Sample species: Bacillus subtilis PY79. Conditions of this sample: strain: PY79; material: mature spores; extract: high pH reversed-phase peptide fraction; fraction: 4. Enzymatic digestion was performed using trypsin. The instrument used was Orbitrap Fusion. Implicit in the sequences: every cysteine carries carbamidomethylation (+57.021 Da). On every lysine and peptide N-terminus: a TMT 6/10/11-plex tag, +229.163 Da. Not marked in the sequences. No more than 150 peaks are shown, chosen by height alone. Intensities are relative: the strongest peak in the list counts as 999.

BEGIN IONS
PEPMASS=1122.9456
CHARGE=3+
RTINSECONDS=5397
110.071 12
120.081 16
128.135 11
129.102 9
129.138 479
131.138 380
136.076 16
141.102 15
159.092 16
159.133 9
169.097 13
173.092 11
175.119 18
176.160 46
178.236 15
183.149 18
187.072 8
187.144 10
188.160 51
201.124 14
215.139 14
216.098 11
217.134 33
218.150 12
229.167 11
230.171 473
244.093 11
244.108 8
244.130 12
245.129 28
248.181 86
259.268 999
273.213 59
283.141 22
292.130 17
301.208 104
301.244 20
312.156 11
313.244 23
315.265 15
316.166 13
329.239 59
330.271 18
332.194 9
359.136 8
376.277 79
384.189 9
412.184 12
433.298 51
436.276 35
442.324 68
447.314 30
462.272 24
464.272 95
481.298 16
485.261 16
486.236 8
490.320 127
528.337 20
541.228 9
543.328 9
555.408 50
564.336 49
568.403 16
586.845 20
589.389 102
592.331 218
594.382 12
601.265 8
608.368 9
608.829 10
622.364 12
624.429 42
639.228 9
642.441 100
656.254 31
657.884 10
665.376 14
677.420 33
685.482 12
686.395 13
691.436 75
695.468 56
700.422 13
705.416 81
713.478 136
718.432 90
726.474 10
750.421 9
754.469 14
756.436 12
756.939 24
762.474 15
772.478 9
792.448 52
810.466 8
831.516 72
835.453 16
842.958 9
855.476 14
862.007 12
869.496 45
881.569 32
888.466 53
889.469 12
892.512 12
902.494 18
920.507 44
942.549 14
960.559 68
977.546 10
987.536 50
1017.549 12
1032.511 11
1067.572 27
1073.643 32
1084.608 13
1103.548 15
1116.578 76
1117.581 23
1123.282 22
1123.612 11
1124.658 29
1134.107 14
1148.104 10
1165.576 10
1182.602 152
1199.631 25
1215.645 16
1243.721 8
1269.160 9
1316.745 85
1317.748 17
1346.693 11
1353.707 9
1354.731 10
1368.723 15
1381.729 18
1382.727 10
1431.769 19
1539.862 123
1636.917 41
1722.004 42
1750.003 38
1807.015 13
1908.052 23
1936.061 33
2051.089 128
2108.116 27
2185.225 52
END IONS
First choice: AYQISQFDKPIGEN[Deamidated]GWIEIEVGGK - near certain, 99%
Modified residues: deamidation on N14 | Chemical formula: C146[13C]12H243N32[15N]3O45 | Calculated monoisotopic mass: 3365.8116 Da | Error: +1.0 ppm | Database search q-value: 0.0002 | Taxon: Bacillus subtilis
Peak assignments: reporter 129.138 | intact tag 230.171 | reporter 131.138 | b3 592.331 | b8 1182.602 | b14 2051.089 | y3 490.320 | b9 1539.862 | b1 301.208 | y4 589.389 | b2 464.272 | y5 718.432 | y10 1316.745 | b4 705.416 | y1 376.277 | y6 831.516 | y7 960.559 | a1 273.213 | y16 2185.225 | b5 792.448 | y2 433.298 | a3 564.336 | b6 920.507 | a11 1722.004 | b10 1636.917 | b11 1750.003 | a2 436.276 | b13 1936.061 | a4 677.420 | y8 1073.643 | b15 2108.116 | b7 1067.572 | y11 1431.769 | b6-H2O 902.494 | int(YQ) 292.130 | y10 isotope 1317.748 | imm F 120.081 | imm W 159.092 | y18-NH3^2+ 1215.645 | imm Y 136.076 | int(IEIE) 485.261 | int(KPI) 568.403 | y7-H2O 942.549 | int(IS) 201.124 | y16-NH3^2+ 1084.608 | b12 1807.015 | y5-H2O 700.422 | a6 892.512 | reporter 128.135 | int(SQ) 216.098 | b8-NH3 1165.576 | int(N[Deamidated]GW) 359.136 | int(GE) 187.072 | int(GW) 244.108 | int(GWIE) 486.236